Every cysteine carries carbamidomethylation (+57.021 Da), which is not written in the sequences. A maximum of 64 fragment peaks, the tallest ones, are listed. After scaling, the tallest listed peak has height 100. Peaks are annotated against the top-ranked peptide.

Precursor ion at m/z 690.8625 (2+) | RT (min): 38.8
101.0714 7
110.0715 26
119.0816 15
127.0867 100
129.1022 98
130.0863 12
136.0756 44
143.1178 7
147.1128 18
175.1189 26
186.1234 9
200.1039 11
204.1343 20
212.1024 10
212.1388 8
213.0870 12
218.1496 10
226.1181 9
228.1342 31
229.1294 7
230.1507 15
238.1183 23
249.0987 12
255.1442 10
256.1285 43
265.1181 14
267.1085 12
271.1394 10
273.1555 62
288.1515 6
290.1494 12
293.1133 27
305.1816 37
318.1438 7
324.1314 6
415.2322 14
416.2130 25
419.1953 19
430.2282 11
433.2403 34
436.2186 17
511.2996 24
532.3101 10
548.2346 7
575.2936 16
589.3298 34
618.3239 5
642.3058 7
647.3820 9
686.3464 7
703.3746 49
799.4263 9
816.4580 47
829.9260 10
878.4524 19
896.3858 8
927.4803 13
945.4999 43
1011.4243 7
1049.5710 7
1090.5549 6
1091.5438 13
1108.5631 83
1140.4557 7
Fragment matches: 147.1128 = y1, 204.1343 = y2, 305.1816 = y3, 433.2403 = y4, 532.3101 = y5, 589.3298 = y6, 703.3746 = y7, 816.4580 = y8, 945.4999 = y9, 1108.5631 = y10, 273.1555 = b2, 436.2186 = b3, 129.1022 = y1-H2O, 130.0863 = y1-NH3, 186.1234 = y2-H2O, 415.2322 = y4-H2O, 416.2130 = y4-NH3, 686.3464 = y7-NH3, 799.4263 = y8-NH3, 927.4803 = y9-H2O, 1090.5549 = y10-H2O, 1091.5438 = y10-NH3, 255.1442 = b2-H2O, 256.1285 = b2-NH3, 419.1953 = b3-NH3, 548.2346 = b4-NH3, 228.1342 = int LN, 265.1181 = int YE-CO, 271.1394 = int NGV, 293.1133 = int YE, 101.0714 = immonium Q, 136.0756 = immonium Y
What it could be:
1. TK(carb)YELNGVQTGK | highly likely, 90%
Formula: C59H97N17O21
Calculated mass: 1379.7045 Da
Error: +4.3 ppm
Bonds covered: 10 of 11
Protein: Cystatin domain-containing protein (DPMN_051146, A0A9D4CI23)
Protein's organism: Dreissena polymorpha
Measured neutral mass: 1379.710 Da
Residues whose order the peaks leave open: T1-K2

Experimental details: The specimen is from Dreissena polymorpha. Proteins were proteolysed with trypsin. The measurements were made on Q Exactive.